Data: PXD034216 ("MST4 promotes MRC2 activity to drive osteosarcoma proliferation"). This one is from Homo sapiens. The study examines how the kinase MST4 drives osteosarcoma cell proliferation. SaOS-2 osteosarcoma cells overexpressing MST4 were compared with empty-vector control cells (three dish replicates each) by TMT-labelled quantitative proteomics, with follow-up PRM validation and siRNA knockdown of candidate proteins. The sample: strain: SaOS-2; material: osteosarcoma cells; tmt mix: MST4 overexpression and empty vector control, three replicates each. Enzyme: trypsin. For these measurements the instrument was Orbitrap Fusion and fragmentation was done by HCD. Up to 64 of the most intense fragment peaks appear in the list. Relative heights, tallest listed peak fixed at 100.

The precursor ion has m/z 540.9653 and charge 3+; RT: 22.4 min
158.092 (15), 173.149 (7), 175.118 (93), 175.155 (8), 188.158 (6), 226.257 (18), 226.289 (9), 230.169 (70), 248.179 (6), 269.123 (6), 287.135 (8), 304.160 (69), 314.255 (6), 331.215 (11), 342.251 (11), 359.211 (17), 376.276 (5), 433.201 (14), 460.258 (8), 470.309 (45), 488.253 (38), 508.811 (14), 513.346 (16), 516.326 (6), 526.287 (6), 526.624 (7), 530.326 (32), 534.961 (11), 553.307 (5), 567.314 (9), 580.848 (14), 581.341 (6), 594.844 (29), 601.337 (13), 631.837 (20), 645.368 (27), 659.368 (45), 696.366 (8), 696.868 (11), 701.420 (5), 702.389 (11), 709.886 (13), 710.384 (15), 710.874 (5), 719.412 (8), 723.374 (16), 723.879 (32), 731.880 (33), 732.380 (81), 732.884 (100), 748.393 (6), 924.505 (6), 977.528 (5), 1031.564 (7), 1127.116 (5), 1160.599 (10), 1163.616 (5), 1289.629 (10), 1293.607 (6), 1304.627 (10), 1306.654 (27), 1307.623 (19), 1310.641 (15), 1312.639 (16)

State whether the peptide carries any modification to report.
Yes. The peptide carries the following: a TMT 6/10/11-plex tag on the N-terminus and a TMT 6/10/11-plex tag on K5.

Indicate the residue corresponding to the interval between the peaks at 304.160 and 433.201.
The difference is 129.041, which corresponds to glutamate (E), residue mass 129.043.

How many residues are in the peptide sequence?
It contains 9 residues.

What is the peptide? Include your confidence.
* [+229.1629]-EEITK[+229.1629]EEER	99%

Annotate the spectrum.
y1 (175.118), y2 (304.160), y3 (433.201), y5²⁺ (460.258), y7²⁺ (567.314), y8²⁺ (631.837), b1 (359.211), b2 (488.253), b3 (601.337), b4 (702.389), b5²⁺ (530.326), b6²⁺ (594.844), b7²⁺ (659.368), b8²⁺ (723.879), y1-NH3 (158.092), y2-NH3 (287.135), a1 (331.215), p-H2O³⁺ (534.961), intact tag (230.169)

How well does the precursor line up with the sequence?
Referenced to the computed m/z of 540.9663, the error is -1.9 ppm.